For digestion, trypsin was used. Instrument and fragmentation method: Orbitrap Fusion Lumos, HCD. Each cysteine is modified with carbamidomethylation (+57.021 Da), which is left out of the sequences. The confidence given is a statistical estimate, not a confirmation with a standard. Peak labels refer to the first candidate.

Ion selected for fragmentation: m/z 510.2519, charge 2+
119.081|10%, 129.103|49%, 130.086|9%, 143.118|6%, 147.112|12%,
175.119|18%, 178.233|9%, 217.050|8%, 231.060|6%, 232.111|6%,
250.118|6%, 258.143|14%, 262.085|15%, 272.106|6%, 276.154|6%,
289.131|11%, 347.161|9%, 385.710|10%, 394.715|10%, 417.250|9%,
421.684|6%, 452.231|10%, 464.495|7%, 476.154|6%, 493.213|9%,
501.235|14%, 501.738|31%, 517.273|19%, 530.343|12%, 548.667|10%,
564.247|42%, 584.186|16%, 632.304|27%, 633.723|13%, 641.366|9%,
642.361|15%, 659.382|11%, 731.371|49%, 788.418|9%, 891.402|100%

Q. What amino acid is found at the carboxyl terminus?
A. R = arginine.

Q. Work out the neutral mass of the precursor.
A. From (m/z − 1.00728) × 2 we get 1018.489 Da.

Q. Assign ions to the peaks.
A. 175.119 -> y1+, 272.106 -> b2-NH3+, 289.131 -> b2+, 347.161 -> y3+, 501.738 -> p-NH3++, 517.273 -> y5+, 632.304 -> y6+, 731.371 -> y7+, 891.402 -> y8+

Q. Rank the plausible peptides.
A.
  KCVDAVGDR | high

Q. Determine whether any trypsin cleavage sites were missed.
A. 1, after K1.

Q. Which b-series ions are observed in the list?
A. b2.

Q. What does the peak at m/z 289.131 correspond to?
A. mz=289.131; ion=b2+; description=the first 2 residues (KC), charge 1+